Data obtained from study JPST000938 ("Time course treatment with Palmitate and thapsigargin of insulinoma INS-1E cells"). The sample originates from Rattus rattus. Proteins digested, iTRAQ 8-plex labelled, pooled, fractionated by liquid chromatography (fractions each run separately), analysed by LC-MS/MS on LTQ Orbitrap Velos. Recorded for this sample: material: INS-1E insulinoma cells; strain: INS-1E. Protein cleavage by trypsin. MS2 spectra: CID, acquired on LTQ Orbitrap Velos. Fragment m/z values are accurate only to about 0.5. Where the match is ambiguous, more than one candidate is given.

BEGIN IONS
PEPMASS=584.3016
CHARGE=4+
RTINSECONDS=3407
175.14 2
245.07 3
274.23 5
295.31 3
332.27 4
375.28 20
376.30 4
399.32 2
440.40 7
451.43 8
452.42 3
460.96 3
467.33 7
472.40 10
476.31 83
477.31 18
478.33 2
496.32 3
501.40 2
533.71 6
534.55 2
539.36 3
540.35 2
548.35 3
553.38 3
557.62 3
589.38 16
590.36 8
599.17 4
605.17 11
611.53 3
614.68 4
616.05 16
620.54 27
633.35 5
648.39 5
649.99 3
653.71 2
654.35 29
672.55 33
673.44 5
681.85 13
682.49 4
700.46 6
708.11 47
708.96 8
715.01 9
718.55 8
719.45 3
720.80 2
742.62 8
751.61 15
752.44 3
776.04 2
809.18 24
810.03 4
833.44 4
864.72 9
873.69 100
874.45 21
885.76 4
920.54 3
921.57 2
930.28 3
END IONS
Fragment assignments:
175.14  y1 +R
274.23  y2 +V
375.28  y3 +T
476.31  y4 +T
589.38  y5 +I
833.44  y7 +DE
920.54  y8 +S
496.32  y9(2+) +A
633.35  b3 +[+304.2054]-VND
616.05  b8(2+)
672.55  b9(2+) +L
708.11  b10(2+) +A
751.61  b11(2+) +S
809.18  b12(2+) +D
873.69  b13(2+) +E
700.46  y6-H2O
864.72  b13-H2O(2+)
477.31  y4 M+1
590.36  y5 M+1
Ranking:
1) [+304.2054]-VNDEHPAYLASDEITTVR 99%
Modified residues: an iTRAQ 8-plex tag on the N-terminus | Matched intensity: 61% | Bonds covered: 11 of 17 | From protein: Dynamin-like GTPase OPA1, mitochondrial (Opa1, Q2TA68) | Protein positions: 801-818 | Precursor neutral mass: 2333.177 Da | Order not fixed by the main ion series: V1-D3, E4-Y8